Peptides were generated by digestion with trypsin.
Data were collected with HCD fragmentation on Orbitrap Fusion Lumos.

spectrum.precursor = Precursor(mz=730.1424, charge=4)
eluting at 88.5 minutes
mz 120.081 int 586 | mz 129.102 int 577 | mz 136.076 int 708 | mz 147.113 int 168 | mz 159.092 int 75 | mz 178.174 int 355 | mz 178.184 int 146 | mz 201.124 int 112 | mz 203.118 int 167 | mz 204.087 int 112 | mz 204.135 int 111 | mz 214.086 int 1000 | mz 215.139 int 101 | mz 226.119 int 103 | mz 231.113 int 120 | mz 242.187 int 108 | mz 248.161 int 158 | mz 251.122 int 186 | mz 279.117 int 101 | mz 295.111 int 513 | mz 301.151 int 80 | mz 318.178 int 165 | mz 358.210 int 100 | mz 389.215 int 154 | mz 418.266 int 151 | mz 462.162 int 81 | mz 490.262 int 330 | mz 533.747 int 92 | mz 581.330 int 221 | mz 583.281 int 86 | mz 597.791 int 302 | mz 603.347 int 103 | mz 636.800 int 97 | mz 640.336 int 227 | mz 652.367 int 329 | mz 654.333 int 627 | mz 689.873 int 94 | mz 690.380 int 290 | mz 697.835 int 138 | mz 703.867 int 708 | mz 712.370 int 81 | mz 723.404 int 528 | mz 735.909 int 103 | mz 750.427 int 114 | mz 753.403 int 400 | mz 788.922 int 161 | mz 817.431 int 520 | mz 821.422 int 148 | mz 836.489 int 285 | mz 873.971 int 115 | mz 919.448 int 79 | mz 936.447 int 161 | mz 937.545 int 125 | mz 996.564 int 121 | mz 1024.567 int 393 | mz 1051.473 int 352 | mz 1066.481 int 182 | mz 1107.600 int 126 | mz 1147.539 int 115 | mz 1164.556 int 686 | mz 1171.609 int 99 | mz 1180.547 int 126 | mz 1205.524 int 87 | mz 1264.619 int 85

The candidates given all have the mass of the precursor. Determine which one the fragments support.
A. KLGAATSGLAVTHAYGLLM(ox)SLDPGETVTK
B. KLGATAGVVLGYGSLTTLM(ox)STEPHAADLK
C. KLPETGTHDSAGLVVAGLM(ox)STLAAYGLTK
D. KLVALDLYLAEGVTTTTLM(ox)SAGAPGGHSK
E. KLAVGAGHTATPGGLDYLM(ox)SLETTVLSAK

It's C: KLPETGTHDSAGLVVAGLM(ox)STLAAYGLTK. Matched b and y ions by option: 3 for A, 2 for B, 17 for C, 2 for D and 4 for E.

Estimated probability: 0.99
Explained peaks: y1+ 147.113 | y2+ 248.161 | y4+ 418.266 | y5+ 581.330 | y6+ 652.367 | y7+ 723.404 | y8+ 836.489 | y10+ 1024.567 | y11+ 1171.609 | b2+ 242.187 | b12++ 597.791 | b13++ 654.333 | b14++ 703.867 | b15++ 753.403 | b16++ 788.922 | b17++ 817.431 | b18++ 873.971 | y1-H2O+ 129.102 | y4-NH3++ 201.124 | y6-NH3++ 318.178 | y11-CH4SO+ 1107.600 | internal TL 215.139 | imm Y 136.076
Looks chimeric with: FM(ox)LDDMSITANGK, charge 2, m/z 729.84; its peaks: y2+ 204.135 | b2+ 295.111 | y4+ 389.215 | y5+ 490.262 | y6+ 603.347 | y7+ 690.380 | y8+ 821.422 | y9+ 936.447 | y10+ 1051.473 | y11+ 1164.556